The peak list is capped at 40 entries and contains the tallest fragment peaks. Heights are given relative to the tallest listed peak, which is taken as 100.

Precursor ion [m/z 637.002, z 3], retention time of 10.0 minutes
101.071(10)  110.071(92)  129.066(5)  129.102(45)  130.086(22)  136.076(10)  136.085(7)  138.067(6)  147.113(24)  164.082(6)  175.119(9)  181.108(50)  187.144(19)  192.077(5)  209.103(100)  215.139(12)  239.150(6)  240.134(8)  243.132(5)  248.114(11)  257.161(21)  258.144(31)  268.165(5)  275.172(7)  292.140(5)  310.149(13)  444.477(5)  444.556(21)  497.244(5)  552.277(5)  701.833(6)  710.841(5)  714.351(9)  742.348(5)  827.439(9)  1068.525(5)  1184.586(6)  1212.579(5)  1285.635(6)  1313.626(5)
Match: HATIELDQRPDGSTIQK, fairly high, 90%
Modifications: none
Molecular formula: C80H133N25O29
Theoretical neutral mass: 1907.9701 Da
Cleavages seen: 6 of 16
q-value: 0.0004
Protein match: thioredoxin-disulfide reductase (NADPH) (CSKR_100347, A0A8T1MIR8)
Residues: 80-96
Species: Clonorchis sinensis
Observed mass: 1907.984 Da
Order not shown by the fragments: H1-A2, I4-E5, L6-S13, T14-I15
What each peak is:
101.071(10)[imm Q]  110.071(92)[imm H]  129.066(5)[?]  129.102(45)[y1-18]  130.086(22)[y1-17]  136.076(10)[?]  136.085(7)[?]  138.067(6)[?]  147.113(24)[y1]  164.082(6)[?]  175.119(9)[?]  181.108(50)[a2]  187.144(19)[internal TI-28]  192.077(5)[?]  209.103(100)[b2]  215.139(12)[internal TI]  239.150(6)[?]  240.134(8)[?]  243.132(5)[internal IE]  248.114(11)[?]  257.161(21)[y2-18]  258.144(31)[y2-17]  268.165(5)[?]  275.172(7)[y2]  292.140(5)[b3-18]  310.149(13)[b3]  444.477(5)[?]  444.556(21)[?]  497.244(5)[internal DQRP]  552.277(5)[b5]  701.833(6)[b13-18^2]  710.841(5)[b13^2]  714.351(9)[?]  742.348(5)[?]  827.439(9)[?]  1068.525(5)[?]  1184.586(6)[?]  1212.579(5)[?]  1285.635(6)[?]  1313.626(5)[?]

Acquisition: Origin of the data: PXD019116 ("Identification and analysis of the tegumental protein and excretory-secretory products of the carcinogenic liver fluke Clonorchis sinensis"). Species in the dataset: Rattus norvegicus and Clonorchis sinensis. Proteins in urea lysis buffer were acetone precipitated, reduced, alkylated and trypsin digested, then desalted on Strata X SPE. NanoLC (EASY-nLC 1000, C18) coupled to an LTQ Orbitrap Elite, data-dependent top-20 HCD. Cleaved with trypsin. Data were collected on LTQ Orbitrap Elite.